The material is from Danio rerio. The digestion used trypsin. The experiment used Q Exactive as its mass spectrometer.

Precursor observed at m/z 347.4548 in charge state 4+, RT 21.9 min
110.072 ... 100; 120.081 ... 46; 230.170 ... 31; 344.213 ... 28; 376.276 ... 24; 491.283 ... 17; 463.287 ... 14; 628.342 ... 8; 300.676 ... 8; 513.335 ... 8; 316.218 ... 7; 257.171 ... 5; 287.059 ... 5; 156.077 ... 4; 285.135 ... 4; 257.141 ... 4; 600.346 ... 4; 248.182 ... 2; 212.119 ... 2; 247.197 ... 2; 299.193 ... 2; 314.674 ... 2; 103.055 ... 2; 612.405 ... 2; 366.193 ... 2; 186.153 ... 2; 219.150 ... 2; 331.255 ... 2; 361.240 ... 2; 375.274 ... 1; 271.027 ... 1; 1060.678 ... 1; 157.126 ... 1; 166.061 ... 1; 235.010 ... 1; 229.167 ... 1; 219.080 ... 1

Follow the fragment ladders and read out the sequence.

Precursor m/z 347.4548 at 4+ works out to 1385.790 Da neutral mass.

Here is the y series, read from the C-terminus and starting from water plus a proton (19.018):
y1 376.276: +357.258 = K(+229.16)
y2 513.335: +137.059 = H
y3 612.405: +99.070 = V
Last y ion to MH+: 774.39 = a stretch of undetermined residues

Take a proton (1.007) as the start and read the b series from the N-terminus:
b1 344.213: +343.206 = N with the terminal +229.16
b2 491.283: +147.070 = F
b3 628.342: +137.059 = H

From b 628.342, y 612.405 and the neutral mass: 147.06 = F

The peptide assignment is [TMT6plex]-NFHFVHK[TMT6plex], for which the calculated mass is 1385.797 Da.

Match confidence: 99%
Ion assignments:
- imm(H), 110.072
- imm(F), 120.081
- intact tag, 230.170
- b1, 344.213
- y1, 376.276
- b2, 491.283
- a2, 463.287
- b3, 628.342
- y2, 513.335
- a1, 316.218
- y2 2+, 257.171
- internal FH, 285.135
- internal FH-CO, 257.141
- a3, 600.346
- b3 2+, 314.674
- y3, 612.405